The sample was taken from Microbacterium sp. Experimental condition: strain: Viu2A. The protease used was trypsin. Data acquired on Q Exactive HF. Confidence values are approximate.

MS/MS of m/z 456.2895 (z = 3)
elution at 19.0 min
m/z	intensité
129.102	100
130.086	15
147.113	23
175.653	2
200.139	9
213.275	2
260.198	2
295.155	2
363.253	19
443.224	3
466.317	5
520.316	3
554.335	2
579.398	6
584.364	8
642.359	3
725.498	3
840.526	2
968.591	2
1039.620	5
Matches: {"AKKAQDVRPIIK": "firm"}
Modifications: none
Error: +0.8 ppm
Intensity explained: 94%
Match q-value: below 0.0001
Residues the ladder does not order: A1-K2, V7-I10
Interpreted peaks:
* 129.102 = y1-H2O
* 130.086 = y1-NH3
* 147.113 = y1
* 200.139 = b2
* 260.198 = y2
* 363.253 = y6++
* 443.224 = internal-KAQD
* 466.317 = internal-VRPI
* 520.316 = y9++
* 554.335 = b10++
* 584.364 = y10++
* 642.359 = b6
* 725.498 = y6
* 840.526 = y7
* 968.591 = y8
* 1039.620 = y9